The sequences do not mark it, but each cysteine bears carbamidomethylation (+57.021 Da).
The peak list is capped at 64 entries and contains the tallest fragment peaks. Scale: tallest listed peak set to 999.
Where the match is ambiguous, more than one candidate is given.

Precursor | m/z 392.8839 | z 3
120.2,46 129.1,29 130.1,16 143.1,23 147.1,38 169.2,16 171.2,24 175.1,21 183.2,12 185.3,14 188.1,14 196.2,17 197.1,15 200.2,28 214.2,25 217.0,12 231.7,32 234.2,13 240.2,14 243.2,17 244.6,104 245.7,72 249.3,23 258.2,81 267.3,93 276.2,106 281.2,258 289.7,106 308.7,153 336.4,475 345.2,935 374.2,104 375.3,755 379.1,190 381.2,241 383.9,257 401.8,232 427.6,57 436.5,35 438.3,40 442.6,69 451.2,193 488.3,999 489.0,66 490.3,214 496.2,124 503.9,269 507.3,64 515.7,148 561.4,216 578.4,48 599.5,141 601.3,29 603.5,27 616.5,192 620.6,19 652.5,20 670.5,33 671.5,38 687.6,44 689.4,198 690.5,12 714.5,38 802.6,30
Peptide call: GRFEAQLVEK
Conf.: 99%
Lower-ranked matches: none close
Chemical formula: C52H85N15O16
Calculated monoisotopic mass: 1175.6299 Da
Cleavages seen: 8 of 9
Peak annotations:
* 147.1 = y1
* 276.2 = y2
* 375.3 = y3
* 488.3 = y4
* 616.5 = y5
* 308.7 = y5++
* 687.6 = y6
* 374.2 = y9+++
* 214.2 = b2
* 490.3 = b4
* 561.4 = b5
* 281.2 = b5++
* 689.4 = b6
* 345.2 = b6++
* 802.6 = b7
* 401.8 = b7++
* 451.2 = b8++
* 515.7 = b9++
* 129.1 = y1-H2O
* 258.2 = y2-H2O
* 670.5 = y6-NH3
* 671.5 = b6-H2O
* 336.4 = b6-H2O++
* 120.2 = immonium F
* 690.5 = b6 iso1

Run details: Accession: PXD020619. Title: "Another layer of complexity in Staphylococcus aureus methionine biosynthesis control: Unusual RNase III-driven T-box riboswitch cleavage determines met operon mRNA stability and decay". The specimen is from Staphylococcus aureus subsp. aureus str. Newman. Sample conditions: strain: Newman; material: cells; medium: chemically defined medium without methionine; treatment: methionine addition after methionine deprivation; dose: 10 mM methionine. Peptides were produced with trypsin as the protease. Expect fragment mass errors of up to 0.5 m/z.